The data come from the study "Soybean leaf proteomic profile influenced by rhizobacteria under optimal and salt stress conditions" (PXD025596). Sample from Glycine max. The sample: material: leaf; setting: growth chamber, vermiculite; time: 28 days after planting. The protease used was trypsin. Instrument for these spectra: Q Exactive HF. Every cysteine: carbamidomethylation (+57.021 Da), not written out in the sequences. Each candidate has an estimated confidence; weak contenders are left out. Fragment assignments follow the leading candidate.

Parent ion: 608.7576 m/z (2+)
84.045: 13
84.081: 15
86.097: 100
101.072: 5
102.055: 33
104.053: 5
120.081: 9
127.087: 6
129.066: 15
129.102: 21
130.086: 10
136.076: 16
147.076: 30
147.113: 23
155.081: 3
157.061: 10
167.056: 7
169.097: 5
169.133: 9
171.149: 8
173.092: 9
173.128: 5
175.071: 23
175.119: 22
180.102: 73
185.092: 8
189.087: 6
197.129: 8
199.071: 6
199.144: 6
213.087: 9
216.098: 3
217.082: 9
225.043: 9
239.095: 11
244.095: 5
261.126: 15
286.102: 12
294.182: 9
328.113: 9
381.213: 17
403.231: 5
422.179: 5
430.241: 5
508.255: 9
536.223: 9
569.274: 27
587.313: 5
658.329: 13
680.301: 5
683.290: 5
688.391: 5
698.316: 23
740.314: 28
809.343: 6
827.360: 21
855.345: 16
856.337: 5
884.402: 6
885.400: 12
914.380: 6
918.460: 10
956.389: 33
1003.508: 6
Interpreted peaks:
imm L/I: 86.097
imm M: 104.053
imm F: 120.081
y1: 175.119
b2-CH4SO: 197.129
b2: 261.126
y3: 422.179
y4: 536.223
y5: 683.290
y6: 740.314
y7: 855.345
y8: 956.389
Sequence: LM[+15.9949]TDGFNSCR (prob. 50%); IM[+15.9949]TDGFNSCR (prob. 50%)
Leucine and isoleucine cannot be told apart here.
Neutral mass: 1215.501 Da